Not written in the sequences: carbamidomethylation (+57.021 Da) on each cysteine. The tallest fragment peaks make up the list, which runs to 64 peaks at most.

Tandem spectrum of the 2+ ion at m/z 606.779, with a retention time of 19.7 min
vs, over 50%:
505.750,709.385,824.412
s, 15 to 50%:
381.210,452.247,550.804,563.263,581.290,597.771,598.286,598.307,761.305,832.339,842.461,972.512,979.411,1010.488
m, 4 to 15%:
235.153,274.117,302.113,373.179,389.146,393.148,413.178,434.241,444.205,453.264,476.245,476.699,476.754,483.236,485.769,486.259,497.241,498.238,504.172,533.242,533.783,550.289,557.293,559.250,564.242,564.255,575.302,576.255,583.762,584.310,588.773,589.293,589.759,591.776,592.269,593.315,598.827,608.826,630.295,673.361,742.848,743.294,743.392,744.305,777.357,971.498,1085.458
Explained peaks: 381.210 [y3], 452.247 [y4], 581.290 [y5], 709.385 [y6], 824.412 [y7], 1010.488 [y8], 505.750 [y8²⁺], 563.263 [y9²⁺], 389.146 [b3], 504.172 [b4], 761.305 [b6], 832.339 [b7], 979.411 [b8], 434.241 [y4-H2O], 497.241 [y8-NH3²⁺], 743.294 [b6-H2O], 597.771 [parent-H2O²⁺], 274.117 [int DW-CO], 302.113 [int DW], 444.205 [int DKEA], 476.245 [int KEAF], 559.250 [int WDKE]
Peptide: SDWDKEAFSK
Confidence: secure
Lower-ranked matches: none in contention
Molecular formula: C54H77N13O19; Calculated mass: 1211.5459 Da; Intensity explained: 59%; Backbone bonds with an ion: 8 of 9; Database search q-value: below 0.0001; Measured neutral mass: 1211.543 Da; Order not fixed by the main ion series: S9-K10

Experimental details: The origin of the sample is Flavobacterium sp. F52. Conditions of this sample: strain: DSM2064 (UW101); material: whole cells; medium: minimal A medium with glucose. Protein digestion was performed with trypsin. Measurements were performed with Orbitrap Fusion as the instrument.